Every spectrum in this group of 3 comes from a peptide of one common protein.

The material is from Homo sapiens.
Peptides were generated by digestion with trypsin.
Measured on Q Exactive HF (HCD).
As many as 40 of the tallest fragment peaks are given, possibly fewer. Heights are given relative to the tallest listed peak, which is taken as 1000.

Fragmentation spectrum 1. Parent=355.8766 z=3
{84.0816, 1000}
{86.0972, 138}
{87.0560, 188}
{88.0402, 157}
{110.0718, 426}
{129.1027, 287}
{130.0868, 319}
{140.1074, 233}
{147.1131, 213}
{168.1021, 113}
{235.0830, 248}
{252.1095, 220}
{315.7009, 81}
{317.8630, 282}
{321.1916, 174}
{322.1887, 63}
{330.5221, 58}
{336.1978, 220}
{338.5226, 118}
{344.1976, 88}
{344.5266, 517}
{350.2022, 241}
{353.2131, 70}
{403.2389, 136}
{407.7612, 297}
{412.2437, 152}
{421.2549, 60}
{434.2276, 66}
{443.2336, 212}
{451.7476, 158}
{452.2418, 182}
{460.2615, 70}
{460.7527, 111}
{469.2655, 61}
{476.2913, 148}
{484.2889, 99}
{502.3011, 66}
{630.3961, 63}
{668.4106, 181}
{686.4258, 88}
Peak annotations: imm. K-NH3 = 84.0816 | imm. L/I = 86.0972 | a1 = 87.0560 | imm. D = 88.0402 | imm. H = 110.0718 | y1-H2O = 129.1027 | y1-NH3 = 130.0868 | y1 = 147.1131 | b2-NH3 = 235.0830 | b2 = 252.1095 | y5 2+ = 315.7009 | y7 3+ = 317.8630 | p-NH3 3+ = 350.2022 | b5 2+ = 353.2131 | y6 2+ = 407.7612 | b7-NH3 2+ = 451.7476 | b7 2+ = 460.2615 | y7 2+ = 476.2913 | int LRVD = 484.2889 | y5 = 630.3961
Suggested sequence: NHK(prop)LRVDK
Probability: 90%

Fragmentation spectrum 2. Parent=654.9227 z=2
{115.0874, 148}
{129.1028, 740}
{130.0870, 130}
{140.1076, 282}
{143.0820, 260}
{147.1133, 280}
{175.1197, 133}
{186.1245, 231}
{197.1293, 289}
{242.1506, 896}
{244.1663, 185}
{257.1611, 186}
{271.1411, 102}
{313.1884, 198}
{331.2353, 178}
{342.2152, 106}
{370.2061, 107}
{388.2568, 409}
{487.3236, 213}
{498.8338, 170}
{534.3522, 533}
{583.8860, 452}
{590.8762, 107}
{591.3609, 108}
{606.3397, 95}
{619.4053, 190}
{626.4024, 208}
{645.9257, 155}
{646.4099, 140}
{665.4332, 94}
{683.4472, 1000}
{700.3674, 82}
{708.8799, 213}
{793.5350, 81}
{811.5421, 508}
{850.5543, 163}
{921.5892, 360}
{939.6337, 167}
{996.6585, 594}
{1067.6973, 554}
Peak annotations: a2 = 115.0874 | y1-H2O = 129.1028 | y1-NH3 = 130.0870 | b2 = 143.0820 | y1 = 147.1133 | int GK = 186.1245 | int PV = 197.1293 | b3 = 242.1506 | int AGK = 257.1611 | b4 = 313.1884 | y2 = 331.2353 | a5 = 342.2152 | b5 = 370.2061 | y3 = 388.2568 | y4 = 487.3236 | y9 2+ = 498.8338 | y10 2+ = 534.3522 | y11 2+ = 583.8860 | y12 2+ = 619.4053 | b7 = 626.4024 | p-NH3 2+ = 646.4099 | y6 = 683.4472 | y7 = 811.5421 | b10 = 921.5892 | y8 = 939.6337 | y9 = 996.6585 | y10 = 1067.6973
Suggested sequence: AAVAGKKPVVGK(prop)K
Probability: 90%

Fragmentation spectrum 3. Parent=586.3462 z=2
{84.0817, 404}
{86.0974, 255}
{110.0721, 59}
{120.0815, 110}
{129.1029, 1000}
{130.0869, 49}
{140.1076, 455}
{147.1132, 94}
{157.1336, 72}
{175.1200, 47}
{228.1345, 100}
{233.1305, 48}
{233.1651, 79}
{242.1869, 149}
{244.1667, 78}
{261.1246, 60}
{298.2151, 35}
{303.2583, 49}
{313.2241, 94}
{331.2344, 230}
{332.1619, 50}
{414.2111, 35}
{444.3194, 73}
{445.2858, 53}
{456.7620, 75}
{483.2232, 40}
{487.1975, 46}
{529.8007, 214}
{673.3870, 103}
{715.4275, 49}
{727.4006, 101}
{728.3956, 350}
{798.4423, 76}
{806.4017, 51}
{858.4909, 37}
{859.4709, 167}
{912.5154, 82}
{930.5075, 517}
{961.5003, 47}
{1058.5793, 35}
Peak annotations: imm. K-NH3 = 84.0817 | imm. L/I = 86.0974 | y1-H2O = 129.1029 | y1-NH3 = 130.0869 | y1 = 147.1132 | b2 = 242.1869 | b3 = 313.2241 | y2 = 331.2344 | y3 = 444.3194 | int AWND = 487.1975 | y8 2+ = 529.8007 | y5 = 673.3870 | y6 = 859.4709 | y7 = 930.5075
Suggested sequence: LKAWNDIK(prop)K
Probability: 90%

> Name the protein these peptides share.
Large ribosomal subunit protein uL4 (RPL4, P36578).

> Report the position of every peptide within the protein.
LKAWNDIKK (174-182), NHKLRVDK (346-353), AAVAGKKPVVGKK (369-381).

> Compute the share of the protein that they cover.
The peptides include 30 of the 427 residues of the protein (7%).